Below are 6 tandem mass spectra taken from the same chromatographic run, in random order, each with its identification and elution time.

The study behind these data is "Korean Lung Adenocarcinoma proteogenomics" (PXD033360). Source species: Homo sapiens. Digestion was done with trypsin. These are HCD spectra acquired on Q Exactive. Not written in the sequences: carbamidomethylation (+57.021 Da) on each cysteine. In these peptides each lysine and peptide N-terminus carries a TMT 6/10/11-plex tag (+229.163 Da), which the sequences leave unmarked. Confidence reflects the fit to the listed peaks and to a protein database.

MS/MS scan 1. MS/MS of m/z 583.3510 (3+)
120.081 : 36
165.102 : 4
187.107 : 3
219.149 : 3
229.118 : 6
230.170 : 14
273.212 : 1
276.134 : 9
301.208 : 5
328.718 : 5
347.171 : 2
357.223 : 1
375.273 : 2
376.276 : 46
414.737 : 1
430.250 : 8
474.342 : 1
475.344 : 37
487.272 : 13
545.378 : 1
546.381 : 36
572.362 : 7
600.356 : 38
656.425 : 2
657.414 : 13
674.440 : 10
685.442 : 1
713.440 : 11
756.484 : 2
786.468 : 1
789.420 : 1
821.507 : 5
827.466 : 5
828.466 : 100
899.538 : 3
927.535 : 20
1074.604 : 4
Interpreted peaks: 376.276 = y1 +K, 475.344 = y2 +V, 546.381 = y3 +A, 674.440 = y4 +Q, 821.507 = y5 +F, 301.208 = b1 +A, 430.250 = b2 +E, 487.272 = b3 +G, 600.356 = b4 +L, 713.440 = b5 +L, 828.466 = b6 +D, 927.535 = b7 +V, 1074.604 = b8 +F, 656.425 = y4-H2O, 657.414 = y4-NH3, 273.212 = a1, 572.362 = a4, 685.442 = a5, 899.538 = a7, 229.118 = int LD, 276.134 = int FQ, 347.171 = int FQA, 120.081 = imm. F, 230.170 = cleaved tag
Putative peptide: AEGLLDVFQAVK 99%
RT: 174.2 min

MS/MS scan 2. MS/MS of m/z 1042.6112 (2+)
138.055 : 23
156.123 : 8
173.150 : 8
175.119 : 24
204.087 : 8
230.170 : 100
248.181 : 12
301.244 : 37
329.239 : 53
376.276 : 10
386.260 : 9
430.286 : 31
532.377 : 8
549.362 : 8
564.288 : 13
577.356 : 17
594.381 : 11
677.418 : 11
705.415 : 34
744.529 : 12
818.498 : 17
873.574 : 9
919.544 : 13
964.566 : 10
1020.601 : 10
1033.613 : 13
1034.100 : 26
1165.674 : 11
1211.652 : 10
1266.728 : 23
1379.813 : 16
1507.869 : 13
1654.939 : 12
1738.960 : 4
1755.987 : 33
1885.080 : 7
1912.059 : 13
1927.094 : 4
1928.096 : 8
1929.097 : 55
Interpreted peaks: 175.119 = y1 +R, 532.377 = y2 +K, 744.529 = y4 +VL, 873.574 = y5 +E, 1165.674 = y7 +YE, 1266.728 = y8 +T, 1379.813 = y9 +L, 1507.869 = y10 +Q, 1654.939 = y11 +F, 1755.987 = y12 +T, 329.239 = b1 +V, 430.286 = b2 +T, 577.356 = b3 +F, 705.415 = b4 +Q, 818.498 = b5 +L, 919.544 = b6 +T, 1211.652 = b8 +YE, 1738.960 = y12-NH3, 301.244 = a1, 549.362 = a3, 677.418 = a4, 1033.613 = precursor-H2O 2+, 1034.100 = precursor-NH3 2+, 230.170 = cleaved tag
Putative peptide: VTFQLTYEEVLKR 99%
RT: 158.8 min

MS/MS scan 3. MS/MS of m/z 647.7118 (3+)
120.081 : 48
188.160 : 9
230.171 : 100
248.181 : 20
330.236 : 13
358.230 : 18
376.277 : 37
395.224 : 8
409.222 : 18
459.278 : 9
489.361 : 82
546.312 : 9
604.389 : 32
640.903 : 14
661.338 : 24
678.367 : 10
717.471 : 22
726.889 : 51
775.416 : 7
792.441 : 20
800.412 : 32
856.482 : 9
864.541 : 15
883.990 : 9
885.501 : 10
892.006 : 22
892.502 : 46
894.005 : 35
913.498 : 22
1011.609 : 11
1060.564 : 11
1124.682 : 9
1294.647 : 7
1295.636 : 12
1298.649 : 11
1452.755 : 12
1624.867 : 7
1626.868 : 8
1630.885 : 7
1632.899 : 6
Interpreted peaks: 376.277 = y1 +K, 489.361 = y2 +L, 604.389 = y3 +D, 717.471 = y4 +L, 864.541 = y5 +F, 1011.609 = y6 +F, 640.903 = y8 2+ +RL, 358.230 = b1 +Q, 459.278 = b2 +T, 546.312 = b3 +S, 661.338 = b4 +D, 409.222 = b5 2+ +R, 726.889 = b10 2+, 800.412 = b5-NH3, 913.498 = b6-NH3, 1060.564 = b7-NH3, 330.236 = a1, 120.081 = imm. F, 230.171 = cleaved tag
Putative peptide: QTSDRLFFLDLK 99%
RT: 162.1 min

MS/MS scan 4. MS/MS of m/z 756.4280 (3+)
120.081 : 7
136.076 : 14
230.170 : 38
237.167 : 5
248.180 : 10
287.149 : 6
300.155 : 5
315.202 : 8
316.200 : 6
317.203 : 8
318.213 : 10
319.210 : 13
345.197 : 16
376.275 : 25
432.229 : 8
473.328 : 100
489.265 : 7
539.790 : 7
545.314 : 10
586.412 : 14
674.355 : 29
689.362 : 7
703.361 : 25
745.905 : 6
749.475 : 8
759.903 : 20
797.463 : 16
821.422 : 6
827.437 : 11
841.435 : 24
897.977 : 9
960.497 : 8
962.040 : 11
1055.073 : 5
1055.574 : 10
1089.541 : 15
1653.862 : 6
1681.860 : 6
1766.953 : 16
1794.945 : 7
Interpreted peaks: 376.275 = y1 +K, 473.328 = y2 +P, 237.167 = y2 2+, 586.412 = y3 +L, 749.475 = y4 +Y, 797.463 = y11 2+, 962.040 = y14 2+ +SLE, 345.197 = b1 +D, 432.229 = b2 +S, 545.314 = b3 +L, 674.355 = b4 +E, 821.422 = b5 +F, 489.265 = b6 2+ +R, 703.361 = b10 2+, 759.903 = b11 2+ +L, 1681.860 = b12 +Y, 841.435 = b12 2+, 1794.945 = b13 +L, 897.977 = b13 2+, 960.497 = b6-NH3, 1089.541 = b7-NH3, 317.203 = a1, 1653.862 = a12, 1766.953 = a13, 300.155 = int EIG, 120.081 = imm. F, 136.076 = imm. Y, 230.170 = cleaved tag
Putative peptide: DSLEFREIGELYLPK 99%
RT: 164.2 min

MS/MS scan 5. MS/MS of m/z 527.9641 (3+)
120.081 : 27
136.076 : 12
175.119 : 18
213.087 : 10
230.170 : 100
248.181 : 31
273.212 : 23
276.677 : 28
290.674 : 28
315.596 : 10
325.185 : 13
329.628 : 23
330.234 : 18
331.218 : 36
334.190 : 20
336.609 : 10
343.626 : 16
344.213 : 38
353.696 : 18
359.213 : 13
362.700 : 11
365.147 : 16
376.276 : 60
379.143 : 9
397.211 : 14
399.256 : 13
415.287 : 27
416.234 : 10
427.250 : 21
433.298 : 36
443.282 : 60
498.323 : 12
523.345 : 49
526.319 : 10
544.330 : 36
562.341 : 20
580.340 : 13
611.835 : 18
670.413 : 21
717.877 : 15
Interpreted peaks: 376.276 = y1 +K, 523.345 = y2 +F, 670.413 = y3 +F, 344.213 = b1 +N, 443.282 = b2 +V, 580.340 = b3 +H, 290.674 = b3 2+, 334.190 = b4 2+ +S, 362.700 = b5 2+ +G, 325.185 = b4-H2O 2+, 353.696 = b5-H2O 2+, 397.211 = b6-H2O 2+, 415.287 = a2, 120.081 = imm. F, 230.170 = cleaved tag
Putative peptide: NVHSGSTFFK 99%
RT: 113.7 min

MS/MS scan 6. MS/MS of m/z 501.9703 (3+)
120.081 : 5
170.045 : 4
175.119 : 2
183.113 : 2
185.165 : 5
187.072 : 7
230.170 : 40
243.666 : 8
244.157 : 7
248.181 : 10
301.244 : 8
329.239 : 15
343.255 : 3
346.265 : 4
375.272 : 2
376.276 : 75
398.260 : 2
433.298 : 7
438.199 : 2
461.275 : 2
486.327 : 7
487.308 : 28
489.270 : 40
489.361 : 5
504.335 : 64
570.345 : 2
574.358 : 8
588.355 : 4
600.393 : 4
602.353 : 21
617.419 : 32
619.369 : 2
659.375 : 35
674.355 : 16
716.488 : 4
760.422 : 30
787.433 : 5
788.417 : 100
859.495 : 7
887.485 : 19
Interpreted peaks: 376.276 = y1 +K, 504.335 = y2 +Q, 617.419 = y3 +L, 716.488 = y4 +V, 329.239 = b1 +V, 489.270 = b2 +C, 602.353 = b3 +L, 659.375 = b4 +G, 788.417 = b5 +E, 887.485 = b6 +V, 486.327 = y2-H2O, 487.308 = y2-NH3, 244.157 = y2-NH3 2+, 600.393 = y3-NH3, 301.244 = a1, 461.275 = a2, 574.358 = a3, 760.422 = a5, 859.495 = a6, 187.072 = int GE, 230.170 = cleaved tag
Putative peptide: VCLGEVLQK 99%
RT: 154.1 min